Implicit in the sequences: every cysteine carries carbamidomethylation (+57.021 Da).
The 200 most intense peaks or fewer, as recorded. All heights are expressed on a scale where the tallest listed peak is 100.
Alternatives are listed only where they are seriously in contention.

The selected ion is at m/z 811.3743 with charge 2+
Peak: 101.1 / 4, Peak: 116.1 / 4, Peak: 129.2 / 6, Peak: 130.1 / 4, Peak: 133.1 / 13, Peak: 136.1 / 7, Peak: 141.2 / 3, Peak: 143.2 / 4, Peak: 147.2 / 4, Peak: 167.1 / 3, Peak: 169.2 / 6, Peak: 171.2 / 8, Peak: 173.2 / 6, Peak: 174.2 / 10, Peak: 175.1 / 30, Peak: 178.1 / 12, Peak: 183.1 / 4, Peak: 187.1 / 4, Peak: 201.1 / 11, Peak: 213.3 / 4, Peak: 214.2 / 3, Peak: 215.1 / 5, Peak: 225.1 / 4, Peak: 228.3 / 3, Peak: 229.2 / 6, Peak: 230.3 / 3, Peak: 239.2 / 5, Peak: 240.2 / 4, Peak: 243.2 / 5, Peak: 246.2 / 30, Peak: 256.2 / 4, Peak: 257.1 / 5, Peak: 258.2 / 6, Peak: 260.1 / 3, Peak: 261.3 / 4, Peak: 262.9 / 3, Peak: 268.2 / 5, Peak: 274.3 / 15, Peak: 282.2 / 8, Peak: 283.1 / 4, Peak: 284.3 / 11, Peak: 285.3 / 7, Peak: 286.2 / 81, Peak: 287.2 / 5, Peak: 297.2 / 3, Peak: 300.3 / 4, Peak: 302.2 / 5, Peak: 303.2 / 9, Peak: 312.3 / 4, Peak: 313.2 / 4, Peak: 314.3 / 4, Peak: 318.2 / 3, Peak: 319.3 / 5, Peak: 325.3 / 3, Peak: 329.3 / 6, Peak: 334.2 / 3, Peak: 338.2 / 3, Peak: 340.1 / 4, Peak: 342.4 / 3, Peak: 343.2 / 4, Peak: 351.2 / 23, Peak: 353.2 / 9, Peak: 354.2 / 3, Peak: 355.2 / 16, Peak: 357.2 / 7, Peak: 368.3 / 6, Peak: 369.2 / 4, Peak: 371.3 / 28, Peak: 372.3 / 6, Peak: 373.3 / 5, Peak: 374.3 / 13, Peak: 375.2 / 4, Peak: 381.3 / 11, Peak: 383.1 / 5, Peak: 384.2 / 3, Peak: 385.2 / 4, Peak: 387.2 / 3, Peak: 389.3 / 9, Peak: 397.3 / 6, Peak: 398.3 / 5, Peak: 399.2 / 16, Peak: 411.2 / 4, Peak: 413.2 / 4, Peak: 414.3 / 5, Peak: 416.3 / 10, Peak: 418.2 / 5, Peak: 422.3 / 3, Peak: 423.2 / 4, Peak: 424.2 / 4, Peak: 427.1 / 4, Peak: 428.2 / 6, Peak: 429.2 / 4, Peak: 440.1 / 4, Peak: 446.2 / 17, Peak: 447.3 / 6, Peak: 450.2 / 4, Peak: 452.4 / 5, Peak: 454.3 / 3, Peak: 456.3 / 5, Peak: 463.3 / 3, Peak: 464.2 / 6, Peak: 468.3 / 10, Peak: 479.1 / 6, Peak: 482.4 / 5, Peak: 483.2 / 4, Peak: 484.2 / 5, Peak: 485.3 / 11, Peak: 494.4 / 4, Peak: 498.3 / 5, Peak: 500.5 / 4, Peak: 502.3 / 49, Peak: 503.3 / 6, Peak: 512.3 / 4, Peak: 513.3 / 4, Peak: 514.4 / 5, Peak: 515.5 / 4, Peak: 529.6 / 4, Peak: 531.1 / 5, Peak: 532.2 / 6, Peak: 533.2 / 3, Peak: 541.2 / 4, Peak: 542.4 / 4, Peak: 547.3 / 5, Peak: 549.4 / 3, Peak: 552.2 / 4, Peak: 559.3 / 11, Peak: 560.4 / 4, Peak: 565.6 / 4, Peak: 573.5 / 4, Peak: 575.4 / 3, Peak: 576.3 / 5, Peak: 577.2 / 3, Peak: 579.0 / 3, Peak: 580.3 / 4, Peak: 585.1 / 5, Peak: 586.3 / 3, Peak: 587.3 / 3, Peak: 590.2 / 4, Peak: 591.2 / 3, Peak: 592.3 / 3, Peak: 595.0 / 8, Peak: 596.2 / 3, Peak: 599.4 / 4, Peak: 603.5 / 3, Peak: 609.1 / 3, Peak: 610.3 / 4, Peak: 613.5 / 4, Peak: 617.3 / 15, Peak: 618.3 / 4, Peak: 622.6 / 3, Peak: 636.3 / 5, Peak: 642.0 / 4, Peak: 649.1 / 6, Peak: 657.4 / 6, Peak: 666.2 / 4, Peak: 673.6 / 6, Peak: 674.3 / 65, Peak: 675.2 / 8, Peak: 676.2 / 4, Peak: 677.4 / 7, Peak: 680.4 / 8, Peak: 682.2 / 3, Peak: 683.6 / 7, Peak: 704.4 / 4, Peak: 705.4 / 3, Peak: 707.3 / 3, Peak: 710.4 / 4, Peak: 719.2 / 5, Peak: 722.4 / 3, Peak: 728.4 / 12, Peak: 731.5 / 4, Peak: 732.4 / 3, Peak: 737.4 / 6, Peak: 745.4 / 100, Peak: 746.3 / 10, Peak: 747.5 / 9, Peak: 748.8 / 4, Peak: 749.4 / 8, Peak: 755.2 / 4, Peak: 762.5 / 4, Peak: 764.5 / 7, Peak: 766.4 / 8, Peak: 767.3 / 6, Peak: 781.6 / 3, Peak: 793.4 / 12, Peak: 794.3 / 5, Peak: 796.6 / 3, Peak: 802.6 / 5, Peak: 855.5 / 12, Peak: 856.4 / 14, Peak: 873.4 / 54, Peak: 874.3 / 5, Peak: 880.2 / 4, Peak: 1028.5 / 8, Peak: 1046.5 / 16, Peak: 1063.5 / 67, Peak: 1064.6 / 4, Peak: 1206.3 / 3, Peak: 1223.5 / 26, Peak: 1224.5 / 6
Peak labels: y1 +R = 175.1, y2 +A = 246.2, y3 +Q = 374.3, y4 +Q = 502.3, y5 +D = 617.3, y6 +G = 674.3, y7 +A = 745.4, y8 +Q = 873.4, y9 +W[Trp->Kynurenin] = 1063.5, y10 +C = 1223.5, b2 +IG = 171.2, b3 +D = 286.2, b4 +L = 399.2, b5 +C = 559.3, b6 +W[Trp->Kynurenin] = 749.4, y4-NH3 = 485.3, y7-NH3 = 728.4, y8-H2O = 855.5, y8-NH3 = 856.4, y9-NH3 = 1046.5, b4-H2O = 381.3, a2 = 143.2, a4 = 371.3, y3 isotope = 375.2, y4 isotope = 503.3, b5 isotope = 560.4, y5 isotope = 618.3, y6 isotope = 675.2, y7 isotope = 746.3, y8 isotope = 874.3, y9 isotope = 1064.6, y10 isotope = 1224.5
Rank 1: IGDLCW[Trp->Kynurenin]QAGDQQAR
Reliability: 0.90
Calculated monoisotopic mass: 1620.7315 Da
Error: +1.6 ppm
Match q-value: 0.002
Measured neutral mass: 1620.734 Da
Order not shown by the fragments: I1-G2

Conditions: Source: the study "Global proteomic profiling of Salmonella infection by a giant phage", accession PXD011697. Taxonomy: Salmonella phage SPN3US. Conditions of this sample: material: cells; medium: M9CA medium with glucose. Digestion: trypsin. Measured on Orbitrap Fusion Lumos. Fragment masses are of low resolution, good to about 0.5 m/z.